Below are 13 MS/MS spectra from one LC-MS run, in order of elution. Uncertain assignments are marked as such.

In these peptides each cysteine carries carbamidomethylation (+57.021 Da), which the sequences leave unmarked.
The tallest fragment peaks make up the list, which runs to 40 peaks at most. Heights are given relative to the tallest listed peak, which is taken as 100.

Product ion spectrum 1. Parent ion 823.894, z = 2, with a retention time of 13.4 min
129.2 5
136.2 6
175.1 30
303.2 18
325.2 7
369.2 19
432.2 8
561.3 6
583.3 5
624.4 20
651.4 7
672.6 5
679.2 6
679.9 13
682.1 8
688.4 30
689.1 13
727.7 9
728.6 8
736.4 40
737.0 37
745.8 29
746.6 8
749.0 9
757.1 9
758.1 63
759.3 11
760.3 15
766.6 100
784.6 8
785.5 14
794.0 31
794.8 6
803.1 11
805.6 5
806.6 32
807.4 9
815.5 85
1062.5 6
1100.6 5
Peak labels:
ion	m/z
y13++	766.6
b13++	737.0
y1+	175.1
b4+	369.2
y2+	303.2
y3+	432.2
y4+	561.3
Call: DGPVRPQNAEEEKR plus a sodium ion in place of a proton (+21.982 Da), site not determined
Probability: 90%
Precursor neutral mass: 1645.773 Da

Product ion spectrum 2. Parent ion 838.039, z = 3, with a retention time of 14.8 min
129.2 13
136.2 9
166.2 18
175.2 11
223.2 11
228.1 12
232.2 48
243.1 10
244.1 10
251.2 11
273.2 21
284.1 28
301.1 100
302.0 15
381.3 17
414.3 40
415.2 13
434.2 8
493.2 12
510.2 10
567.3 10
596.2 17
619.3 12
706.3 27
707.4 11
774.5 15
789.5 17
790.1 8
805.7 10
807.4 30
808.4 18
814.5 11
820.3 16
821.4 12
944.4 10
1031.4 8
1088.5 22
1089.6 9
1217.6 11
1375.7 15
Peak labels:
ion	m/z
b2+	301.1
y2+	232.2
b3+	414.3
y8+	807.4
y7+	706.3
y11+	1088.5
a2+	273.2
y8+ iso1	808.4
y8-H2O+	789.5
y14+	1375.7
b3+ iso1	415.2
y6+	619.3
y7+ iso1	707.4
y1+	175.2
y16++	814.5
y12+	1217.6
y9+	944.4
immonium Y	136.2
y11+ iso1	1089.6
y4+	434.2
y10+	1031.4
Call: YHLVDKEHDSAEGSHTSGQSN[Deamidated]GR
Probability: 99%
PTMs: deamidation on N21; Chemical formula: C102H154N34O41; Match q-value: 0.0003; Precursor neutral mass: 2511.095 Da; Order taken from the database: Y1-H2, V4-E7, H8-D9, S10-A11, G18-Q19, S20-N21

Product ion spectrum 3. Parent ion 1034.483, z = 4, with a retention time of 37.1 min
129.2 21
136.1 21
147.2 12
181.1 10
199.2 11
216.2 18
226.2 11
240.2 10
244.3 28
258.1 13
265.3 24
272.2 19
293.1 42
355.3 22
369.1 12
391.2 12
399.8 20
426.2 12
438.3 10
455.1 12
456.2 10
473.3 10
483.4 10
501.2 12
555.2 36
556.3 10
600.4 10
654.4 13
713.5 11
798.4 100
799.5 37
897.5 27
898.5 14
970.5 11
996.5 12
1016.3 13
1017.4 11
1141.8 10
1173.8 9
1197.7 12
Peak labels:
ion	m/z
y7+	798.4
b2+	293.1
y7+ iso1	799.5
y2+	244.3
y8+	897.5
y3-H2O+	355.3
immonium Y	136.1
y1-H2O+	129.2
y7++	399.8
y8+ iso1	898.5
y1+	147.2
y4+	501.2
y9+	996.5
y12+	1197.7
y2-H2O+	226.2
y5+	600.4
b4++	240.2
Call: YEVSKSENENQEQIEESKEQQEPSSGGSVVPTVQEPK as its M+1 isotope
Probability: 45%
Alternatives: YEVSKSENEN[Deamidated]QEQIEESKEQQEPSSGGSVVPTVQEPK, 15%; YEVSKSEN[Deamidated]ENQEQIEESKEQQEPSSGGSVVPTVQEPK, 10%
Precursor neutral mass: 4133.903 Da (M+1 peak)

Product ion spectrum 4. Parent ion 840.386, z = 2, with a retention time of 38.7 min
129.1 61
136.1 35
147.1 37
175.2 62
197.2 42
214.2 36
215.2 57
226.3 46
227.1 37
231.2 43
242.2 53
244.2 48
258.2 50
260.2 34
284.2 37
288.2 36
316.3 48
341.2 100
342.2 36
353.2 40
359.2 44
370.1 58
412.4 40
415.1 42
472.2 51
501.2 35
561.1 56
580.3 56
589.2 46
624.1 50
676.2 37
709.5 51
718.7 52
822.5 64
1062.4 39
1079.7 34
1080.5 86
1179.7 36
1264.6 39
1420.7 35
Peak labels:
ion	m/z
b3+	341.2
b9+	1080.5
y1-H2O+	129.1
b2+	244.2
b2-H2O+	226.3
y1+	147.1
y10+	1179.7
b12+	1420.7
b4+	501.2
y2+	260.2
Call: ENPCQEQGDVIQIK plus a sodium ion in place of a proton (+21.982 Da), site not determined
Probability: 90%
Precursor neutral mass: 1678.757 Da

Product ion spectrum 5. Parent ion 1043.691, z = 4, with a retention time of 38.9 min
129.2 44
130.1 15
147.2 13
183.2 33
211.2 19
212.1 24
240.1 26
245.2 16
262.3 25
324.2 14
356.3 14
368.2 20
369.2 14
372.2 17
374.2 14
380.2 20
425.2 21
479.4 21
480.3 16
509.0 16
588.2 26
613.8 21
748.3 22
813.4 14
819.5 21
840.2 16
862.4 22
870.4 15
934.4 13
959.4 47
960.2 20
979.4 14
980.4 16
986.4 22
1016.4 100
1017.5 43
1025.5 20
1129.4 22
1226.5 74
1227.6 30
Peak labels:
ion	m/z
y8+	1016.4
y10+	1226.5
y7+	959.4
y1-H2O+	129.2
y8+ iso1	1017.5
y10+ iso1	1227.6
y4+	588.2
b2-H2O+	240.1
y9+	1129.4
y6+	862.4
y5+	748.3
y3+	425.2
y10++	613.8
y7+ iso1	960.2
b3-H2O+	368.2
y2-NH3+	245.2
b9-NH3+	980.4
b9-H2O+	979.4
y1+	147.2
Call: QEKPVNGEDKGDSGVDTQNSEGNADEEDPLGPNCYYDK as its M+1 isotope
Probability: 60%
Alternatives: QEKPVN[Deamidated]GEDKGDSGVDTQNSEGNADEEDPLGPNCYYDK, 15%; QEKPVNGEDKGDSGVDTQNSEGN[Deamidated]ADEEDPLGPNCYYDK, 5%; QEKPVNGEDKGDSGVDTQN[Deamidated]SEGNADEEDPLGPNCYYDK, 5%
Precursor neutral mass: 4170.735 Da (M+1 peak)

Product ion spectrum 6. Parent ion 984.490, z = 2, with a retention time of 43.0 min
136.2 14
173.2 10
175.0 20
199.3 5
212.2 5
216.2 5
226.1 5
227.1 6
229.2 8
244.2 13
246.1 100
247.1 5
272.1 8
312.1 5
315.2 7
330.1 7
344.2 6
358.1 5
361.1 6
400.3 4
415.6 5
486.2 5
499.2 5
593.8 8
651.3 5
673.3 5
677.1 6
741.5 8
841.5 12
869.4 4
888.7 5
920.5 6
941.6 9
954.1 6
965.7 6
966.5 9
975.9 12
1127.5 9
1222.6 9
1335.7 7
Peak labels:
ion	m/z
y2+	246.1
y1+	175.0
b2+	244.2
y8+	841.5
b9+	1127.5
y11-NH3+	1222.6
y13++	741.5
y2-NH3+	229.2
a3+	330.1
y12-NH3+	1335.7
y12++	677.1
y3+	361.1
b2-NH3+	227.1
y3-NH3+	344.2
y6+	673.3
a2+	216.2
b3+	358.1
b2-H2O+	226.1
y9++	499.2
Call: NENEEILERPAQLAN[Deamidated]AR
Probability: 99%
PTMs: deamidation on N15; Chemical formula: C81H134N26O31; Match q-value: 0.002; Precursor neutral mass: 1966.965 Da; Order taken from the database: N1-E2, I6-E8, P10-A11, Q12-A14

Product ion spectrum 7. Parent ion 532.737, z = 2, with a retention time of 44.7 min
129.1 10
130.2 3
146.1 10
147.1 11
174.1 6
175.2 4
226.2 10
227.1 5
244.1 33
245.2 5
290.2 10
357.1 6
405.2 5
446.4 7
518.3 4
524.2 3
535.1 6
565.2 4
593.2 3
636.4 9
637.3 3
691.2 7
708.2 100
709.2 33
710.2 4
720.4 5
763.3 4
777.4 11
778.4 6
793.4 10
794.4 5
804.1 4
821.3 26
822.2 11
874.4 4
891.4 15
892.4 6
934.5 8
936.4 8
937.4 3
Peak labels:
ion	m/z
y5+	708.2
y5+ iso1	709.2
b2+	244.1
y6+	821.3
y6+ iso1	822.2
y4++	290.2
b2-H2O+	226.2
y5-NH3+	691.2
b3+	357.1
Call: NELEEM[Oxidation]QR
Probability: 45%
Alternatives: ESCPPDIPK with a sodium ion in place of a proton (+21.982 Da); the site is not settled, 20%
More than one peptide fits the precursor and some of the fragments.
Precursor neutral mass: 1063.459 Da

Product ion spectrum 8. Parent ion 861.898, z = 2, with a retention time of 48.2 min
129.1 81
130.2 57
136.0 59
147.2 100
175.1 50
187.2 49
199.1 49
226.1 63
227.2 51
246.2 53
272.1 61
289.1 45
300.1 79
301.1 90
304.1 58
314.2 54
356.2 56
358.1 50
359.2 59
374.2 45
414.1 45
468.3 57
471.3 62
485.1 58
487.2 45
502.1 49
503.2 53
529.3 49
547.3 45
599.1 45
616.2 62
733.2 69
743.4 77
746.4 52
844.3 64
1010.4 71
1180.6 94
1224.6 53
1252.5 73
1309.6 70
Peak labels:
ion	m/z
y1+	147.2
y10+	1180.6
b3+	301.1
y1-H2O+	129.1
b11+	1252.5
y8+	1010.4
y11+	1309.6
y4+	471.3
y3-H2O+	356.2
y2+	246.2
b2+	187.2
b4+	414.1
y3+	374.2
Call: GENLEAVVCEEPQVK with a sodium ion in place of a proton (+21.982 Da); the site is not settled
Probability: 90%
Precursor neutral mass: 1721.781 Da

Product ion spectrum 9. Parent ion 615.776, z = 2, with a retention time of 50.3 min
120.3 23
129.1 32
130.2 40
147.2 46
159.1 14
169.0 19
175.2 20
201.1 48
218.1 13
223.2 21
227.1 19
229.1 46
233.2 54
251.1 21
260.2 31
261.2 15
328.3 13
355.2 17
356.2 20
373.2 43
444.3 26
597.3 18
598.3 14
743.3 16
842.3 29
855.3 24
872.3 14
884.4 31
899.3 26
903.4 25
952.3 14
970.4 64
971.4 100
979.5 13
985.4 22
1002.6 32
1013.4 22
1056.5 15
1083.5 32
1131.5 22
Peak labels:
ion	m/z
y8+	970.4
a2+	233.2
y1+	147.2
y1-H2O+	129.1
y9+	1083.5
b7+	884.4
y7+	855.3
b8+	1013.4
b2+	261.2
a9+	1056.5
y8-H2O+	952.3
y2+	218.1
Call: FLDELEDEAK plus a sodium ion in place of a proton (+21.982 Da), site not determined
Probability: 90%
Precursor neutral mass: 1229.537 Da

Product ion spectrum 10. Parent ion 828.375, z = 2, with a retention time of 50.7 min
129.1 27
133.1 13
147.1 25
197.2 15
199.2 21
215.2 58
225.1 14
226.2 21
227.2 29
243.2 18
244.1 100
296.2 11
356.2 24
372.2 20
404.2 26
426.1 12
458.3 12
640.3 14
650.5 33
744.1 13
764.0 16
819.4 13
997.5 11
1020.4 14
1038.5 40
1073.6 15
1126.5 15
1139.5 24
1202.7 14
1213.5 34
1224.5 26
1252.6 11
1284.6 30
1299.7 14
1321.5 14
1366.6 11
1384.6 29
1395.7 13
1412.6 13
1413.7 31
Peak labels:
ion	m/z
y2+	244.1
a2+	215.2
b9+	1038.5
y10+	1213.5
y12+	1413.7
y11+	1284.6
y2-NH3+	227.2
a12+	1384.6
y1-H2O+	129.1
y3+	404.2
y1+	147.1
b10+	1139.5
y2-H2O+	226.2
b3+	372.2
b2+	243.2
y13++	764.0
y9+	1126.5
b2-H2O+	225.1
b9-H2O+	1020.4
b12+	1412.6
precursor-H2O++	819.4
y12-H2O+	1395.7
b4-NH3+	426.1
b11+	1252.6
y8+	997.5
Call: ELEASEELDTICPK plus a sodium ion in place of a proton (+21.982 Da), site not determined
Probability: 90%
Precursor neutral mass: 1654.735 Da

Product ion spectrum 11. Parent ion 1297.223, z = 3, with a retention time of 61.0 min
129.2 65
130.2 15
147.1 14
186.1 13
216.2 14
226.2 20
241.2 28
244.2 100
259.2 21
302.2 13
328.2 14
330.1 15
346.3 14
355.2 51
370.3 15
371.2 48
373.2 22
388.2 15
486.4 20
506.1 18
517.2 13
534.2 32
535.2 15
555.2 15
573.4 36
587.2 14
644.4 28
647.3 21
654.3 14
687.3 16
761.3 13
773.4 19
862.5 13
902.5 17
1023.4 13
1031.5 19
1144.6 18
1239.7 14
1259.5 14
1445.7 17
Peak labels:
ion	m/z
y2+	244.2
y1-H2O+	129.2
y3-H2O+	355.2
y5+	573.4
y6+	644.4
y3+	373.2
y2-H2O+	226.2
y4+	486.4
y7+	773.4
y9+	1031.5
y10+	1144.6
y8+	902.5
y13+	1445.7
y5-H2O+	555.2
y11+	1259.5
b2+	216.2
y1+	147.1
b8+	862.5
Call: SKPASDYLNFDSDSGQESEEEGAGEDLEEEASLEPK as its M+1 isotope
Probability: 85%
PTMs: none; Chemical formula: C161H242N40O72; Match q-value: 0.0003; Precursor neutral mass: 3888.647 Da (M+1 peak); Order taken from the database: S1-K2, P3-L8, N9-A23, G24-E25

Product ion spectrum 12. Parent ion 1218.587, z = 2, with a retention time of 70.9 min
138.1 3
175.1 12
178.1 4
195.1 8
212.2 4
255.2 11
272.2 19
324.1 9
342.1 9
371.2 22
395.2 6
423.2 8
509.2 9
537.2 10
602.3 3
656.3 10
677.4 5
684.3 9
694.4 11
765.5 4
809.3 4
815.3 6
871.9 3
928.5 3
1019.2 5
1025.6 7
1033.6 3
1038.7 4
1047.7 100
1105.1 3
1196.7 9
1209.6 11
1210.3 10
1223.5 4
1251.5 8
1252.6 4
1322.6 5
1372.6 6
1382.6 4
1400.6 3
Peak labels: none
Call: not identified
Precursor neutral mass: 2435.159 Da

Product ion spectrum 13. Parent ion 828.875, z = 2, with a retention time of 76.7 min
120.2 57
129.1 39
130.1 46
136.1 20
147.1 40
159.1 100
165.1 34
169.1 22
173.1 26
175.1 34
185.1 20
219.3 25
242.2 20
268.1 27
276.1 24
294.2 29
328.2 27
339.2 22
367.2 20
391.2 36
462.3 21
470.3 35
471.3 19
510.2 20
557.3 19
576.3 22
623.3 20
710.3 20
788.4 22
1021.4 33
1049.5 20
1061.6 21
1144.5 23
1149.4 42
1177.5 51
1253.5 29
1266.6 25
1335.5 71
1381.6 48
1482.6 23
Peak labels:
ion	m/z
immonium W	159.1
b9+	1177.5
y10+	1381.6
y1+	147.1
y1-H2O+	129.1
b3+	391.2
y2+	294.2
y9+	1266.6
b2+	276.1
a11+	1482.6
y3-H2O+	462.3
b8+	1049.5
Call: FQDNFEFVQWFK + a sodium ion in place of a proton (+21.982 Da) (site open)
Probability: 90%
Precursor neutral mass: 1655.735 Da

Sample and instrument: The material is from Homo sapiens. Cells lysed in T-PER with sonication, FASP trypsin digestion, high-pH reversed-phase tip fractionation into six fractions; nanoLC C18 80-min gradient on Orbitrap Fusion Lumos, DDA with HCD and ion-trap MS2. Recorded for this sample: run type: fraction series; strain: HCCLM3; material: cultured cells; health: hepatocellular carcinoma; medium: DMEM with 10% fetal bovine serum; extract: whole-cell lysate tryptic peptides, high-pH reversed-phase fractionated; fraction: 1. The enzyme used for digestion was trypsin. Frag. method: HCD. Fragment tolerance: 0.5 m/z.